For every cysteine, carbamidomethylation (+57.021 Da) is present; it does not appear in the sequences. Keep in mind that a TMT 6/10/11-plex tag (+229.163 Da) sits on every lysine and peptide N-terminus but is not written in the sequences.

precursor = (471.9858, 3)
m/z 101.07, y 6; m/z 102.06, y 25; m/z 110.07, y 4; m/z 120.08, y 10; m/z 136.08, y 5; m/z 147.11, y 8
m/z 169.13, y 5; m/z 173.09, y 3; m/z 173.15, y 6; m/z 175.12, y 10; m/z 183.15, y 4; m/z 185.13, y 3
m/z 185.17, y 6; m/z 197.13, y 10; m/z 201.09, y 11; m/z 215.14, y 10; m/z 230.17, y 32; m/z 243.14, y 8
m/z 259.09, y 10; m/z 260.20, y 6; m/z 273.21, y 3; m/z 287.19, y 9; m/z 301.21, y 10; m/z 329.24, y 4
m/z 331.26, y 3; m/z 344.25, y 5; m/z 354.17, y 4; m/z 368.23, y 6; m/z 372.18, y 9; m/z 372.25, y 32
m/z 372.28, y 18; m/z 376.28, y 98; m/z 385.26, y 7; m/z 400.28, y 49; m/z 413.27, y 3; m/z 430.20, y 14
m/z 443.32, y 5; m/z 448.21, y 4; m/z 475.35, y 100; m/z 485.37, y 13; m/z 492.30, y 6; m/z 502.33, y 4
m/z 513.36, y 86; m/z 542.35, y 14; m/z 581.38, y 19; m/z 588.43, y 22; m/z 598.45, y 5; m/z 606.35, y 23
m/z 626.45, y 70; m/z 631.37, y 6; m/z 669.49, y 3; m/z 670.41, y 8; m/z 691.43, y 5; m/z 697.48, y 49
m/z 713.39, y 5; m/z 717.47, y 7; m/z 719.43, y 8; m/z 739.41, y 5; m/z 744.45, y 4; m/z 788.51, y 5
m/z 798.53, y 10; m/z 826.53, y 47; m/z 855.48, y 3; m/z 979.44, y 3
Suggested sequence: GLILAEIVK
Chance of being right: 99%
Modified residues: only the fixed ones | Calculated monoisotopic mass: 1412.9372 Da | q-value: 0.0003 | Protein match: Trigger factor (tig, Q0KBK5) | Position in protein: 363-371 | Organism: Cupriavidus necator
Annotation: 376.28 = y1+, 475.35 = y2+, 588.43 = y3+, 717.47 = y4+, 788.51 = y5+, 287.19 = b1+, 400.28 = b2+, 513.36 = b3+, 626.45 = b4+, 697.48 = b5+, 826.53 = b6+, 372.28 = a2+, 485.37 = a3+, 598.45 = a4+, 669.49 = a5+, 798.53 = a6+, 173.09 = internal-AE-CO, 185.13 = internal-LA, 201.09 = internal-AE, 215.14 = internal-EI-CO, 243.14 = internal-EI, 102.06 = immonium E, 230.17 = cleaved tag

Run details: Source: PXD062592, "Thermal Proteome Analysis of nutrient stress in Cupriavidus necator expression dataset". The sample material stems from Cupriavidus necator H16. Sample details: strain: H16; material: cells. Proteins were proteolysed with trypsin. Measured on Q Exactive. Fragments with a clear isotope pattern were recalculated as singly charged ions.